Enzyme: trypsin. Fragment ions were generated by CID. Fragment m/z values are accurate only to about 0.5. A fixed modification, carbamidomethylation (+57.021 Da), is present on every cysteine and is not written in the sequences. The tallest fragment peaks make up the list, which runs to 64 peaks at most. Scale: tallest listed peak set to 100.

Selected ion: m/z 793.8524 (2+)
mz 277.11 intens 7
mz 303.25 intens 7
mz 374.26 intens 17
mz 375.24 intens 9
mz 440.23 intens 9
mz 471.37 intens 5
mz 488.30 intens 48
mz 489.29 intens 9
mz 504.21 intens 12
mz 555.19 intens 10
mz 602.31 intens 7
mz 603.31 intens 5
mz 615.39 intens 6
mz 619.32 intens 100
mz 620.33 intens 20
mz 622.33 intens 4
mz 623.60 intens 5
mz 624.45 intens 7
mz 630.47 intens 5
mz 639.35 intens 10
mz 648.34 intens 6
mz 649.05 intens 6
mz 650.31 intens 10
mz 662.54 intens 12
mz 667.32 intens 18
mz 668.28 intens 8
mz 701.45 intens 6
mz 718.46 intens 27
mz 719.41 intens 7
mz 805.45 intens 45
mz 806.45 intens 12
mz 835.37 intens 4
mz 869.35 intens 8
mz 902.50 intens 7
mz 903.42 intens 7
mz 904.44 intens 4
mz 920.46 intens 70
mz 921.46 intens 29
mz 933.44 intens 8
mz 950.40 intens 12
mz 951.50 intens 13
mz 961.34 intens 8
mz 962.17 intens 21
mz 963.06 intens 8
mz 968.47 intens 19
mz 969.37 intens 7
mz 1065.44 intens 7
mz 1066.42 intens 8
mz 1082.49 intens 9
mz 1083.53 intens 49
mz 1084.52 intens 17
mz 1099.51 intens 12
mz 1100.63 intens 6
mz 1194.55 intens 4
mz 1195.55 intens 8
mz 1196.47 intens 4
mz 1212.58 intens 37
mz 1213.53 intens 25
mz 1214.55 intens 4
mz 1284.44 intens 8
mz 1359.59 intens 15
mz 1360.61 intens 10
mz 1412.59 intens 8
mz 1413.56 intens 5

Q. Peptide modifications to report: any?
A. Yes. To be listed: oxidation on M3.

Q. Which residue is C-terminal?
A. It is arginine (R).

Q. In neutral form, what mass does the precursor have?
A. Take the m/z, subtract 1.00728, multiply what remains by 2, and you get 1585.690 Da.

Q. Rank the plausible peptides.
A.
  NLM(+15.99)EYDSVMNAQR (confidence 99%)

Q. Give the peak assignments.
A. 303.25 y2 | 374.26 y3 | 375.24 b3 | 471.37 y4-17 | 488.30 y4 | 489.29 y4 iso1 | 504.21 b4 | 602.31 y5-17 | 619.32 y5 | 620.33 y5 iso1 | 639.35 a5 | 650.31 b5-17 | 667.32 b5 | 668.28 b5 iso1 | 701.45 y6-17 | 718.46 y6 | 719.41 y6 iso1 | 805.45 y7 | 806.45 y7 iso1 | 869.35 b7 | 902.50 y8-18 | 903.42 y8-17 | 904.44 y8-17 iso1 | 920.46 y8 | 921.46 y8 iso1 | 950.40 b8-18 | 951.50 b8-17 | 968.47 b8 | 969.37 b8 iso1 | 1065.44 y9-18 | 1066.42 y9-17 | 1082.49 b9-17 | 1083.53 y9 | 1084.52 y9 iso1 | 1099.51 b9 | 1100.63 b9 iso1 | 1194.55 y10-18 | 1195.55 b10-18 or y10-17 | 1212.58 y10 | 1284.44 b11 | 1359.59 y11 | 1360.61 y11 iso1 | 1412.59 b12 | 1413.56 b12 iso1

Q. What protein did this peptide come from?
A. Protein translocase subunit SecA (secA, Q6MR29, Bdellovibrio bacteriovorus), residues 631 to 643.

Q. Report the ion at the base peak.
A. The ion at m/z 619.32 is y5, corresponding to the last 5 residues (MNAQR), charge 1+.